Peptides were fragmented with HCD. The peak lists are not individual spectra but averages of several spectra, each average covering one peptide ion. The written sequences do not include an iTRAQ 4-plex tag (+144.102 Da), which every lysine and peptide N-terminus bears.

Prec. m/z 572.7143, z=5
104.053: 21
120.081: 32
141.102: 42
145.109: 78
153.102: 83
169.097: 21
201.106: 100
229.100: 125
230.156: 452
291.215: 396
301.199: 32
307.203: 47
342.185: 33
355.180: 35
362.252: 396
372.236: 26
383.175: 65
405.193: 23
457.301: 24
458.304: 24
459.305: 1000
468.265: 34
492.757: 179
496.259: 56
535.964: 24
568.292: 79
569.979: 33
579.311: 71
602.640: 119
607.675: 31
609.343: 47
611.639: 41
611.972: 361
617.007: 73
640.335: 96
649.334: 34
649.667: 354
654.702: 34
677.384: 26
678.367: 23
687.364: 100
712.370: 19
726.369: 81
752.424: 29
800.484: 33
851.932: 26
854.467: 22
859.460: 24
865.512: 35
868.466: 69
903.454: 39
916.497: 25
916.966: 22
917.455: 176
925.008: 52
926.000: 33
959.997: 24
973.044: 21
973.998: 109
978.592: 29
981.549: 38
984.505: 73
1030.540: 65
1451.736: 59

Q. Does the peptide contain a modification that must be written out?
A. Yes (phosphorylation on S8).

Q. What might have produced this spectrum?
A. MEPLRGSS[+79.9663]PKPPGMILPMIPAK - strong; or MEPLRGS[+79.9663]SPKPPGMILPMIPAK - very weak
The peaks do not settle the modification site.

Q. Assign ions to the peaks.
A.
- 104.053: M immonium
- 141.102: int. PA-CO
- 145.109: cleaved tag
- 169.097: int. PA
- 201.106: int. PM-CO
- 229.100: int. PM
- 230.156: y3^2
- 291.215: y1
- 342.185: int. LPM
- 362.252: y2
- 383.175: int. PPGM
- 405.193: b2
- 459.305: y3
- 492.757: b8-H3PO4^2
- 496.259: int. PPGMI
- 568.292: b13^3
- 609.343: int. PPGMIL
- 611.972: b14^3
- 649.667: b15^3
- 677.384: b10-H3PO4^2
- 687.364: b16^3
- 726.369: b10^2
- 752.424: int. PKPPGM
- 800.484: y6
- 851.932: b13^2
- 868.466: b14-H3PO4^2
- 917.455: b14^2
- 925.008: b15-H3PO4^2
- 973.044: y15^2
- 973.998: b15^2
- 981.549: b16-H3PO4^2
- 984.505: b8-H3PO4
- 1030.540: b16^2
- 1451.736: b10